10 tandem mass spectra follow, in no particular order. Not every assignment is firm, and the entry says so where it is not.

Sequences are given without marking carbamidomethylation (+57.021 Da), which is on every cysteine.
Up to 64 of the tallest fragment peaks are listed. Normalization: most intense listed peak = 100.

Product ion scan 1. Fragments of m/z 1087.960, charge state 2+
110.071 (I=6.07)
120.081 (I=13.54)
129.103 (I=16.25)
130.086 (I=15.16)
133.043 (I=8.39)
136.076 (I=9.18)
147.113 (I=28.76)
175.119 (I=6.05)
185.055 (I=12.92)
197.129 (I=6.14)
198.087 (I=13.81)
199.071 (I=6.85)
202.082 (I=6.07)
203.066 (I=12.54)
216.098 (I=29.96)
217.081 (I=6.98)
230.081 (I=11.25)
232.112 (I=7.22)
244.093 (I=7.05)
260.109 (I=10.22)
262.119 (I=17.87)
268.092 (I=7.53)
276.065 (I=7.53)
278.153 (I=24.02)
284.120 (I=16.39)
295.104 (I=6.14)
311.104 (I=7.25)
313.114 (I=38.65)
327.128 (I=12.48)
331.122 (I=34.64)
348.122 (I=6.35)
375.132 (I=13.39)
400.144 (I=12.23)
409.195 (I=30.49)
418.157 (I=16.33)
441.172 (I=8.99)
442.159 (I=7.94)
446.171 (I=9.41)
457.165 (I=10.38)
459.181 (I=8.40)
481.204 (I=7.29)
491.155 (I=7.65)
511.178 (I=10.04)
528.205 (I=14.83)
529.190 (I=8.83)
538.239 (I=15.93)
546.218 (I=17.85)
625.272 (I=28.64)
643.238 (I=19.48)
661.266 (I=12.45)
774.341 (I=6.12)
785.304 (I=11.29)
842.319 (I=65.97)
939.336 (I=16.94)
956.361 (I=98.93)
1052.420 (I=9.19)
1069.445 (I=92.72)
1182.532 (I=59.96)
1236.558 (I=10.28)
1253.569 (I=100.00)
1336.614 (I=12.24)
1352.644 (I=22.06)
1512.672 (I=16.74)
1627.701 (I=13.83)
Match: DSQSGADCVALLNGCSEMMK picked at isotope +2
Estimated confidence: 99%
Could also be: none found
PTMs: only the fixed ones; Formula: C84H141N25O34S4; Theoretical neutral mass: 2171.8956 Da; Backbone bonds with an ion: 17 of 19; Order taken from the database: D1-S2, G5-A6
Labelled peaks: 129.10 [y1-H2O]; 130.09 [y1-NH3]; 133.04 [imm. C(cam)]; 147.11 [y1]; 185.06 [b2-H2O]; 198.09 [internal-SQ-H2O]; 199.07 [internal-SE-H2O]; 203.07 [b2]; 216.10 [internal-SQ]; 217.08 [internal-SE]; 232.11 [internal-CV-CO]; 244.09 [internal-GAD]; 260.11 [internal-CV]; 276.07 [internal-DC]; 278.15 [y2]; 313.11 [b3-H2O]; 331.12 [b3]; 348.12 [internal-SEM]; 375.13 [internal-DCV]; 400.14 [b4-H2O]; 409.20 [y3]; 418.16 [b4]; 446.17 [internal-ADCV]; 457.17 [b5-H2O]; 528.21 [b6-H2O]; 529.19 [b6-NH3]; 538.24 [y4]; 546.22 [b6]; 625.27 [y5]; 643.24 [b7-H2O]; 785.30 [y6]; 842.32 [y7]; 939.34 [y8-NH3]; 956.36 [y8]; 1052.42 [y9-NH3]; 1069.45 [y9]; 1182.53 [y10]; 1236.56 [y11-NH3]; 1253.57 [y11]; 1352.64 [y12]; 1512.67 [y13]; 1627.70 [y14]

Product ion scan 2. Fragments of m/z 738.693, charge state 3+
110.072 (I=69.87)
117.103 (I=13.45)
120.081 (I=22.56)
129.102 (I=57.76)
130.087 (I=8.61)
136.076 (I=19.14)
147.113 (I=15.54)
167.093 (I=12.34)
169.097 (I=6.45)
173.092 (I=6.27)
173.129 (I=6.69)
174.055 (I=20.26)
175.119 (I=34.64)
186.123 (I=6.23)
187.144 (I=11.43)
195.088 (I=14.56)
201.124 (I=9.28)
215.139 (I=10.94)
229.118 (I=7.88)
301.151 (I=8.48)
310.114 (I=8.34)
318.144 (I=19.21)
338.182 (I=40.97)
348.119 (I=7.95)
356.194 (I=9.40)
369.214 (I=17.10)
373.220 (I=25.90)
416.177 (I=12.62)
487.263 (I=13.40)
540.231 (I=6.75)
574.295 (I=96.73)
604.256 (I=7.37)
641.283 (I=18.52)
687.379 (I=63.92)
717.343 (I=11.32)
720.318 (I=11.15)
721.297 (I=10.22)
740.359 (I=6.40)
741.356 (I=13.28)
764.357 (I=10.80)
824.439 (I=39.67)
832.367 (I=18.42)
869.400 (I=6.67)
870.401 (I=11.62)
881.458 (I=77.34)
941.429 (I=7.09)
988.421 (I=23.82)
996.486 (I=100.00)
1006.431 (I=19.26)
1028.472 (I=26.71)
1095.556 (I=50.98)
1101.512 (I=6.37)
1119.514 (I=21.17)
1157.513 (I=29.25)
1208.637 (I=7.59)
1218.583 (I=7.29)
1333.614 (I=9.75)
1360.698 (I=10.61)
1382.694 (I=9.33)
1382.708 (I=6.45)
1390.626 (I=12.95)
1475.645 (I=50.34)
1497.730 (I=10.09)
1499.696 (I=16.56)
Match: KGDDSTLDSSLVN[Deamidated]GHISNPTR
Estimated confidence: 99%
Could also be: none found
PTMs: deamidation on N13; Formula: C90H148N28O37; Theoretical neutral mass: 2213.0560 Da; Backbone bonds with an ion: 16 of 20; Order taken from the database: K1-G2, S5-T6, P19-T20
Labelled peaks: 110.07 [imm. H]; 167.09 [internal-GH-CO]; 169.10 [b2-NH3]; 173.13 [internal-SL-CO]; 175.12 [y1]; 186.12 [b2]; 187.14 [internal-TL-CO]; 195.09 [internal-GH]; 201.12 [internal-SL]; 215.14 [internal-TL]; 229.12 [internal-LD]; 301.15 [b3]; 310.11 [internal-N[Deamidated]GH]; 338.18 [internal-HIS]; 356.19 [y3-NH3]; 373.22 [y3]; 416.18 [b4]; 487.26 [y4]; 574.30 [y5]; 604.26 [b6]; 687.38 [y6]; 717.34 [b7]; 740.36 [y14-H2O 2+]; 764.36 [b15 2+]; 824.44 [y7]; 832.37 [b8]; 881.46 [y8]; 988.42 [b10-H2O]; 996.49 [y9]; 1006.43 [b10]; 1095.56 [y10]; 1101.51 [b11-H2O]; 1119.51 [b11]; 1208.64 [y11]; 1218.58 [b12]; 1333.61 [b13]; 1382.71 [y13]; 1390.63 [b14]; 1497.73 [y14]

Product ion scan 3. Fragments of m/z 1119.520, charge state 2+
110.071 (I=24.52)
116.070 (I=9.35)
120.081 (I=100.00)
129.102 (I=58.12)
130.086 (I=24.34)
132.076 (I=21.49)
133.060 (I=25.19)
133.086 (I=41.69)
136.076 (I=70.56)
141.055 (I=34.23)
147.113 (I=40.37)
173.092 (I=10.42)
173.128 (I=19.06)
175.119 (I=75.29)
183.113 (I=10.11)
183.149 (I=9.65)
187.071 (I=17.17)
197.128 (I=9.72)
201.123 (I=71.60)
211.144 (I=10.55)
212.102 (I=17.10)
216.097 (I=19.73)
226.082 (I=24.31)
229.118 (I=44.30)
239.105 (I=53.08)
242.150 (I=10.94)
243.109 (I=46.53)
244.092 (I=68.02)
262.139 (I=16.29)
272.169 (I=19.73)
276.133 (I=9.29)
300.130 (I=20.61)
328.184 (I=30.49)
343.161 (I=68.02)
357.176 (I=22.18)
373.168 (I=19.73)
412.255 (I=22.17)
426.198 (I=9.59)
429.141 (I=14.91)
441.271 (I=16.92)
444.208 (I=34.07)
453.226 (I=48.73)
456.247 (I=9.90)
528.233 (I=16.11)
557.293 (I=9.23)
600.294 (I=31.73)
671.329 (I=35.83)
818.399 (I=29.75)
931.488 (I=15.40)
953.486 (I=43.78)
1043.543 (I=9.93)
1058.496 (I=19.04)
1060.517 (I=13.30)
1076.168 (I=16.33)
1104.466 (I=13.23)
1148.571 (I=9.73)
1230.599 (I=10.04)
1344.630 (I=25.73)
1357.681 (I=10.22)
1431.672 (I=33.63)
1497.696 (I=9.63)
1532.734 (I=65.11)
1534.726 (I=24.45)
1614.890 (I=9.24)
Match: DINQGLTSNM[Oxidation]SEIFAFFMR picked at isotope +1
Estimated confidence: 90%
Could also be: DINQGLTSN[Deamidated]M[Oxidation]SEIFAFFMR, probability 5%
PTMs: oxidation on M10; Formula: C98H149N25O31S2; Theoretical neutral mass: 2236.0293 Da; Backbone bonds with an ion: 10 of 18; Order taken from the database: D1-I2, Q4-G5, L6-S11, F17-M18
Labelled peaks under the best match: 120.08 [imm. F]; 175.12 [y1]; 201.12 [a2]; 229.12 [b2]; 300.13 [internal-NQG]; 343.16 [b3]; 453.23 [y3]; 528.23 [b5]; 600.29 [y4]; 671.33 [y5]; 818.40 [y6]; 931.49 [y7]; 1060.52 [y8]; 1230.60 [y10-CH4SO]; 1344.63 [y11-CH4SO]; 1431.67 [y12-CH4SO]

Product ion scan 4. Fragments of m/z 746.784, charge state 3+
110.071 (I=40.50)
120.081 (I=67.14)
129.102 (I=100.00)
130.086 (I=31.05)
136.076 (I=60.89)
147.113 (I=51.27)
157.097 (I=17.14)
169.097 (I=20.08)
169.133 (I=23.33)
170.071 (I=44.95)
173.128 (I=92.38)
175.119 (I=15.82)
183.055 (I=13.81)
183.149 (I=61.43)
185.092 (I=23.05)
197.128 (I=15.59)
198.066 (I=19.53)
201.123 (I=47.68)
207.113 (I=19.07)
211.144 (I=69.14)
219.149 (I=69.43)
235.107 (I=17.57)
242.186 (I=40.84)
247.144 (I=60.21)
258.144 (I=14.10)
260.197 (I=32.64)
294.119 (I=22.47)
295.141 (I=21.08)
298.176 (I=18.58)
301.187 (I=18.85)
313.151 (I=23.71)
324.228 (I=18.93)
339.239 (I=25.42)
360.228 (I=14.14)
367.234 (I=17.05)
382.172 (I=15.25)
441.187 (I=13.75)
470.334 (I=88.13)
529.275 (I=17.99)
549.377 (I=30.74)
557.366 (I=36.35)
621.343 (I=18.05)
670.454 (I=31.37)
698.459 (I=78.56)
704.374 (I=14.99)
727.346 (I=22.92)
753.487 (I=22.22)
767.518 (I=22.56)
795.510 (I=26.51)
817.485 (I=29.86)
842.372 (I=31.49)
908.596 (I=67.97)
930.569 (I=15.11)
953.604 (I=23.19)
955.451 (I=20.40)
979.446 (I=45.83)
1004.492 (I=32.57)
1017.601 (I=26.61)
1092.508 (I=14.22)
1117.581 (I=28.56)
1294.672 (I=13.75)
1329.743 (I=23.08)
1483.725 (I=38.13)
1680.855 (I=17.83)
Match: FVLKPIPLPSQSLM[Oxidation]LSPLIK picked at isotope +1
Estimated confidence: 99%
Could also be: none found
PTMs: oxidation on M14; Formula: C107H181N23O26S; Theoretical neutral mass: 2236.3269 Da; Backbone bonds with an ion: 13 of 19; Order taken from the database: F1-V2, K4-I6, P9-Q11, P17-L18
Labelled peaks: 120.08 [imm. F]; 129.10 [y1-H2O]; 130.09 [y1-NH3]; 147.11 [y1]; 219.15 [a2]; 242.19 [y2-H2O]; 247.14 [b2]; 260.20 [y2]; 295.14 [internal-PSQ-H2O]; 298.18 [internal-LPS]; 313.15 [internal-PSQ]; 324.23 [internal-IPL]; 339.24 [internal-LKP]; 360.23 [b3]; 470.33 [y4]; 557.37 [y5]; 670.45 [y6]; 698.46 [b6]; 753.49 [y7-CH4SO]; 767.52 [a7]; 795.51 [b7]; 817.49 [y7]; 908.60 [b8]; 930.57 [y8]; 953.60 [y9-CH4SO]; 1017.60 [y9]; 1329.74 [y12]

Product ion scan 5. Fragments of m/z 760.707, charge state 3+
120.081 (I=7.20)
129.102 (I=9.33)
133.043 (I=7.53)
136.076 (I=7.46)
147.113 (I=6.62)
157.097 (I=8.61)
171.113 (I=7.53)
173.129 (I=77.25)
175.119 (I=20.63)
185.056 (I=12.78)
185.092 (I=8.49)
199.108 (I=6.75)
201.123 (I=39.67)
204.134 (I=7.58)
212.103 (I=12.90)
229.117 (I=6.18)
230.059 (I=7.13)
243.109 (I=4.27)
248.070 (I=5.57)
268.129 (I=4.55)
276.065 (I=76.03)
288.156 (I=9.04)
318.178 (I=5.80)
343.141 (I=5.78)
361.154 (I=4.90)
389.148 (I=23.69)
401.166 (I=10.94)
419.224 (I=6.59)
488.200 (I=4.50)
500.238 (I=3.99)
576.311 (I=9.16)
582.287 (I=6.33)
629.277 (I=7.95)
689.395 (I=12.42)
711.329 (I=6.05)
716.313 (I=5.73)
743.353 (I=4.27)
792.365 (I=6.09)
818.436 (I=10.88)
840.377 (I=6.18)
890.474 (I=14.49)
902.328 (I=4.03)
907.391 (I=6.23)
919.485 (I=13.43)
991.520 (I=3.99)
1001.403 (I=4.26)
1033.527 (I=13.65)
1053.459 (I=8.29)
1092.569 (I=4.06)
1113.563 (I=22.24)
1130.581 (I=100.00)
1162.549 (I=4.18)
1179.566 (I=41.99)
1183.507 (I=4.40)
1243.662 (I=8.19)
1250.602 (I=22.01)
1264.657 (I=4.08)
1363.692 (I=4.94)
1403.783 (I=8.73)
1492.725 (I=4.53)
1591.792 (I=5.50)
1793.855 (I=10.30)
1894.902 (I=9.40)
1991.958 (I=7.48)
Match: SLSPTSDVEIAPNKEEYTNGK picked at isotope +1
Estimated confidence: 99%
Could also be: none found
PTMs: none; Formula: C97H155N25O38; Theoretical neutral mass: 2278.0965 Da; Backbone bonds with an ion: 16 of 20; Order taken from the database: S1-L2, S6-D7, P12-K14
Labelled peaks: 129.10 [y1-H2O]; 136.08 [imm. Y]; 147.11 [y1]; 173.13 [a2]; 201.12 [b2]; 204.13 [y2]; 288.16 [b3]; 318.18 [y3]; 401.17 [internal-PTSD]; 419.22 [y4]; 500.24 [internal-PTSDV]; 582.29 [y5]; 629.28 [internal-PTSDVE]; 711.33 [y6]; 840.38 [y7]; 1179.57 [y10]; 1250.60 [y11]; 1363.69 [y12]; 1492.73 [y13]; 1591.79 [y14]; 1793.86 [y16]; 1894.90 [y17]; 1991.96 [y18]

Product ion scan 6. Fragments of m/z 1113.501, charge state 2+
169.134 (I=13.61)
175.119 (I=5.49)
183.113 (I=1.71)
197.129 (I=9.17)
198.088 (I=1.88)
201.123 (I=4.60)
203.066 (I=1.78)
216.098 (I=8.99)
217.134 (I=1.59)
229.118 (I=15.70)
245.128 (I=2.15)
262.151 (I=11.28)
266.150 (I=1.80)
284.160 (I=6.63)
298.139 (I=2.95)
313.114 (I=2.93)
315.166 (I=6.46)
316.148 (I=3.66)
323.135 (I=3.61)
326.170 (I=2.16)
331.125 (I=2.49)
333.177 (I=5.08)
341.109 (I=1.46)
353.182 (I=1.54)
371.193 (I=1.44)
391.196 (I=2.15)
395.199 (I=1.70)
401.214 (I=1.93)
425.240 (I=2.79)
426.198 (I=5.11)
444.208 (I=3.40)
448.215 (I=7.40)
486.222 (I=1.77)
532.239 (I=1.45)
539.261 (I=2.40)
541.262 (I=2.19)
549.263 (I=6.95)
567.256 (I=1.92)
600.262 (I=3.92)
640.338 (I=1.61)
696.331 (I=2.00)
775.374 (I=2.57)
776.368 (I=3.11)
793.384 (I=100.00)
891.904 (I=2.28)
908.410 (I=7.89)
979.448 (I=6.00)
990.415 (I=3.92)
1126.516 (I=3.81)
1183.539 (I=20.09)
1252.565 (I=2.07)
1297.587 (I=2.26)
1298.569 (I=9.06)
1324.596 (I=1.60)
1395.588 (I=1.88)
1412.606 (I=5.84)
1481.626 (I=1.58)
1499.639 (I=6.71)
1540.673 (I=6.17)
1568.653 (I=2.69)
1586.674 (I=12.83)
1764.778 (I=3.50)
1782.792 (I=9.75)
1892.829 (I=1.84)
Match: LDSQPVSSNN[Deamidated]GFADPFTGESR
Estimated confidence: 95%
Could also be: none found
PTMs: deamidation on N10; Formula: C94H140N26O37; Theoretical neutral mass: 2224.9873 Da; Backbone bonds with an ion: 19 of 20; Order taken from the database: L1-D2
Labelled peaks: 169.13 [internal-PV-CO]; 175.12 [y1]; 197.13 [internal-PV]; 198.09 [internal-SQ-H2O]; 201.12 [a2]; 203.07 [internal-DS]; 216.10 [internal-SQ]; 229.12 [b2]; 245.13 [y2-NH3]; 262.15 [y2]; 266.15 [internal-PVS-H2O]; 284.16 [internal-PVS]; 298.14 [b3-H2O]; 313.11 [internal-DSQ-H2O]; 316.15 [b3]; 331.13 [internal-DSQ]; 371.19 [internal-PVSS]; 391.20 [y3]; 426.20 [b4-H2O]; 444.21 [b4]; 448.22 [y4]; 532.24 [y5-NH3]; 541.26 [b5]; 549.26 [y5]; 600.26 [internal-PVSSNN[Deamidated]]; 696.33 [y6]; 775.37 [y7-H2O]; 793.38 [y7]; 891.90 [y17 2+]; 908.41 [y8]; 979.45 [y9]; 1126.52 [y10]; 1183.54 [y11]; 1298.57 [y12]; 1395.59 [y13-NH3]; 1412.61 [y13]; 1481.63 [y14-H2O]; 1499.64 [y14]; 1568.65 [y15-H2O]; 1586.67 [y15]; 1764.78 [y17-H2O]; 1782.79 [y17]; 1892.83 [y18-H2O]

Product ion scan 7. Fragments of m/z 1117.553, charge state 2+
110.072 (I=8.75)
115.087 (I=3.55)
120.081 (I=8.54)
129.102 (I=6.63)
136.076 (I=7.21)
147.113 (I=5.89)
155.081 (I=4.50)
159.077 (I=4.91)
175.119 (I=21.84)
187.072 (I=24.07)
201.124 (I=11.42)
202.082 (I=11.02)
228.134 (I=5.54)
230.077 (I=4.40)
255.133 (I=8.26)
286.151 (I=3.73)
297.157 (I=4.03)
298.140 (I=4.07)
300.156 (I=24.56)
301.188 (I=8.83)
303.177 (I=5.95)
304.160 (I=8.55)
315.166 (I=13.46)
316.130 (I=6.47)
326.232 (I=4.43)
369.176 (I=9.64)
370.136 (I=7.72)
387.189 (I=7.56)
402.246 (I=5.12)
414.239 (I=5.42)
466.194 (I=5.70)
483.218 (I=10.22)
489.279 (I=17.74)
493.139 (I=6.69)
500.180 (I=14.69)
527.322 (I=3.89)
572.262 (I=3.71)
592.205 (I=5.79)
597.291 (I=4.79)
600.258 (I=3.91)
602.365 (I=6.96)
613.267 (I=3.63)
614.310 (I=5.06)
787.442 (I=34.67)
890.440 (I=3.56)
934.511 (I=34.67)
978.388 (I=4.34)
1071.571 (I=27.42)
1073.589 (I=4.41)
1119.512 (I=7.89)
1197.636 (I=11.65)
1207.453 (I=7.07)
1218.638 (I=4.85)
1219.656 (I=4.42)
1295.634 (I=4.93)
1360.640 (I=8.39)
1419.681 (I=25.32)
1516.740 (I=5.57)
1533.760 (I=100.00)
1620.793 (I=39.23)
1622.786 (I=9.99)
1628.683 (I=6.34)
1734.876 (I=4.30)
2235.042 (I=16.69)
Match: DALSNLSPW[Dioxidation]FHFGQISVQR
Estimated confidence: 90%
Could also be: none found
PTMs: dioxidation on W9; Formula: C101H148N28O30; Theoretical neutral mass: 2233.0916 Da; Backbone bonds with an ion: 14 of 18; Order taken from the database: D1-A2, N5-L6, P8-W9, G13-Q14
Labelled peaks: 110.07 [imm. H]; 120.08 [imm. F]; 159.08 [a2]; 175.12 [y1]; 187.07 [b2]; 201.12 [internal-LS]; 202.08 [internal-SN]; 228.13 [internal-NL]; 286.15 [y2-NH3]; 297.16 [internal-LSN-H2O]; 300.16 [b3]; 303.18 [y2]; 315.17 [internal-LSN]; 316.13 [internal-PW[Dioxidation]]; 369.18 [b4-H2O]; 387.19 [b4]; 402.25 [y3]; 483.22 [b5-H2O]; 489.28 [y4]; 597.29 [b6-NH3]; 600.26 [internal-PW[Dioxidation]FH]; 602.37 [y5]; 614.31 [b6]; 787.44 [y7]; 934.51 [y8]; 1071.57 [y9]; 1218.64 [y10]; 1419.68 [y11-NH3]; 1516.74 [y12-NH3]; 1533.76 [y12]; 1620.79 [y13]

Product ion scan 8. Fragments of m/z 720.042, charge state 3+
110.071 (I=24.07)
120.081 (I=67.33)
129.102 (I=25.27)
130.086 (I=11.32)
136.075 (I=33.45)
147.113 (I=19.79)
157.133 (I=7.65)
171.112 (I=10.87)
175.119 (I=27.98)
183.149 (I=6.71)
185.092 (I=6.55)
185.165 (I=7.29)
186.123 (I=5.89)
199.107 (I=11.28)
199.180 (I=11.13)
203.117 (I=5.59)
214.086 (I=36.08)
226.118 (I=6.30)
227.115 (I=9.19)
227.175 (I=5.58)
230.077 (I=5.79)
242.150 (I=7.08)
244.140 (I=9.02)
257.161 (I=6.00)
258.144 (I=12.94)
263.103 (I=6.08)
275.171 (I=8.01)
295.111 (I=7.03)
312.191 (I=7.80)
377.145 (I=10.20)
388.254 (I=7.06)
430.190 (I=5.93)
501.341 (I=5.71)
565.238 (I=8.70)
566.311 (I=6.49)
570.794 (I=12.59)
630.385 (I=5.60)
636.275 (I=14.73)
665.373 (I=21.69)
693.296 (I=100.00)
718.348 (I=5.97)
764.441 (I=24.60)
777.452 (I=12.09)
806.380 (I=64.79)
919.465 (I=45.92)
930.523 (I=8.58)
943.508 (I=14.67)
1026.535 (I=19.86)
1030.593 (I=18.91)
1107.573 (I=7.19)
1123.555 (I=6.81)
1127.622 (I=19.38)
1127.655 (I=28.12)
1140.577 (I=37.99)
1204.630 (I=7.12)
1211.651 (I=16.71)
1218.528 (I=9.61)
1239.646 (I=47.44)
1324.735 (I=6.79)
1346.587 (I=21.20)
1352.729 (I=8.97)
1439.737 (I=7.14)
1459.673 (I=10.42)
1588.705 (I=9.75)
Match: SRPPQVVFDNVLIGATCER
Estimated confidence: 99%
Could also be: none found
PTMs: only the fixed ones; Formula: C93H152N28O29S; Theoretical neutral mass: 2157.1001 Da; Backbone bonds with an ion: 11 of 18; Order taken from the database: S1-R2, P3-V6, F8-D9, T16-E18
Labelled peaks: 120.08 [imm. F]; 171.11 [internal-IG]; 175.12 [y1]; 199.18 [internal-LI-CO]; 226.12 [internal-PQ]; 227.12 [b2-NH3]; 227.18 [internal-LI]; 230.08 [internal-DN]; 242.15 [internal-IGA]; 244.14 [b2]; 263.10 [internal-FD]; 377.15 [internal-FDN]; 565.24 [y4]; 570.79 [b10 2+]; 636.28 [y5]; 665.37 [b6]; 693.30 [y6]; 764.44 [b7]; 806.38 [y7]; 919.47 [y8]; 1026.54 [b9]; 1123.56 [b10-NH3]; 1140.58 [b10]; 1211.65 [a11]; 1239.65 [b11]; 1324.74 [a12]; 1352.73 [b12]

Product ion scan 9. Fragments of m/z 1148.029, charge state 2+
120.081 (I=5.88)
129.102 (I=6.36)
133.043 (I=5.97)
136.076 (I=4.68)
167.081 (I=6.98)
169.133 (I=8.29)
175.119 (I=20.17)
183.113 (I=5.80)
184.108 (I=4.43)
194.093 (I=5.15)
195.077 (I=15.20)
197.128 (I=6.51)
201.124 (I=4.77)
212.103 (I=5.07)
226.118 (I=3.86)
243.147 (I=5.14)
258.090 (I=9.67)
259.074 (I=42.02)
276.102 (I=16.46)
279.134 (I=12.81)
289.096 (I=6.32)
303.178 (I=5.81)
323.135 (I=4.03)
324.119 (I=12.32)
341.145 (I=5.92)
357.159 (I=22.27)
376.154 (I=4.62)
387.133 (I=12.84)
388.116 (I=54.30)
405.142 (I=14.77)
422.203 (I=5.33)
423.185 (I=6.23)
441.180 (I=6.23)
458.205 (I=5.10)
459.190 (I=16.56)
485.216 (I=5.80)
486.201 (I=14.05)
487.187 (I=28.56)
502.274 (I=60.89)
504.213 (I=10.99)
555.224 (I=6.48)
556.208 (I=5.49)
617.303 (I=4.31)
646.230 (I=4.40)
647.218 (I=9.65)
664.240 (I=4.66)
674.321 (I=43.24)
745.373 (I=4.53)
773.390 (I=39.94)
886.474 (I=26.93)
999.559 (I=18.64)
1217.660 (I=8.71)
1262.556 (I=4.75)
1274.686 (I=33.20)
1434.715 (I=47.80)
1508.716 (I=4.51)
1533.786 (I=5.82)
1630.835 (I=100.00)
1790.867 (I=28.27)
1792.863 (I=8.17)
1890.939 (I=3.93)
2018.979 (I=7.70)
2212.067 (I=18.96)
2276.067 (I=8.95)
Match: QM[Oxidation]EVCPVCGAFLIVGDAQQR picked at isotope +1
Estimated confidence: 90%
Could also be: none found
PTMs: oxidation on M2; Formula: C96H156N28O31S3; Theoretical neutral mass: 2293.0653 Da; Backbone bonds with an ion: 16 of 19; Order taken from the database: Q1-M2, A10-F11, A17-Q18
Labelled peaks: 120.08 [imm. F]; 133.04 [imm. C(cam)]; 169.13 [internal-PV-CO]; 175.12 [y1]; 197.13 [internal-PV]; 212.10 [b2-CH4SO]; 258.09 [b2-H2O]; 259.07 [b2-NH3]; 276.10 [b2]; 289.10 [internal-CGA]; 303.18 [y2]; 341.15 [b3-CH4SO]; 357.16 [internal-VCP]; 376.15 [internal-M[Oxidation]EV]; 387.13 [b3-H2O]; 388.12 [b3-NH3]; 405.14 [b3]; 485.22 [internal-PVCGA]; 486.20 [b4-H2O]; 487.19 [b4-NH3]; 502.27 [y4]; 504.21 [b4]; 617.30 [y5]; 646.23 [b5-H2O]; 647.22 [b5-NH3]; 664.24 [b5]; 674.32 [y6]; 773.39 [y7]; 886.47 [y8]; 999.56 [y9]; 1217.66 [y11]; 1274.69 [y12]; 1434.72 [y13]; 1533.79 [y14]; 1630.84 [y15]; 1790.87 [y16]; 2018.98 [y18]

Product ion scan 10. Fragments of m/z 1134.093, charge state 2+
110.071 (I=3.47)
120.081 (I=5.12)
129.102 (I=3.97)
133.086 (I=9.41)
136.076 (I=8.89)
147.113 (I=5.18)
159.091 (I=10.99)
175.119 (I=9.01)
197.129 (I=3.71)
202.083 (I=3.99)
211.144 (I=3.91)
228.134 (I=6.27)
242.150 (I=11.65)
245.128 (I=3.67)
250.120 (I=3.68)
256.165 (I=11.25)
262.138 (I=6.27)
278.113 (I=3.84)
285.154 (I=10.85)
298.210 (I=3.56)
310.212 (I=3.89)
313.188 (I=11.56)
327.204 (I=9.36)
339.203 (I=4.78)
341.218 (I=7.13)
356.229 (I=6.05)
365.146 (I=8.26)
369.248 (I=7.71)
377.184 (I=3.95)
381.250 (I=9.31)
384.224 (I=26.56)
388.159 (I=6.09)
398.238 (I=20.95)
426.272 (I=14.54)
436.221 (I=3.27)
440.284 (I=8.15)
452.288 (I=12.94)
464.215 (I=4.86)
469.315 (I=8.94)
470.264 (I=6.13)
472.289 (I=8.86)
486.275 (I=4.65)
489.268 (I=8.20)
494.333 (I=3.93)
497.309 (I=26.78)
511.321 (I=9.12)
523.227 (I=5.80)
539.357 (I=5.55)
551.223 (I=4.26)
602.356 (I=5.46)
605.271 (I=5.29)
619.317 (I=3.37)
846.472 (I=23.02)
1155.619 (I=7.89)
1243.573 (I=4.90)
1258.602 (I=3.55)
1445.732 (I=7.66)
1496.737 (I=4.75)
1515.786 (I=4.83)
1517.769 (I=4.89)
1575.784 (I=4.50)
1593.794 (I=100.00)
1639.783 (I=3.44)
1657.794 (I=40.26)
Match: AAVAALLPPEDMEQLVM[Oxidation]PTVR
Estimated confidence: 75%
Could also be: AAVAALLPPEDM[Oxidation]EQLVMPTVR, probability 15%
Labelled peaks under the best match: 175.12 [y1]; 242.15 [b3]; 256.17 [internal-AAL]; 313.19 [b4]; 341.22 [internal-QLV]; 356.23 [a5]; 369.25 [internal-AALL]; 384.22 [b5]; 469.32 [a6]; 470.26 [internal-EQLV]; 472.29 [y4]; 497.31 [b6]; 1155.62 [y10-CH4SO]; 1496.74 [y13-CH4SO]; 1593.79 [y14-CH4SO]; 1639.78 [y14-H2O]; 1657.79 [y14]

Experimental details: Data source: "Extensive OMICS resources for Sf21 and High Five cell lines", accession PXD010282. Species listed for the study: Spodoptera frugiperda and Trichoplusia ni. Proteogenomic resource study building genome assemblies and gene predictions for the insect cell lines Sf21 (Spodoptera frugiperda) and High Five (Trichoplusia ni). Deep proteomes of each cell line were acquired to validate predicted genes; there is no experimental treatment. Enzyme used for proteolysis: trypsin. Note that fragments of known charge are reported as if singly charged.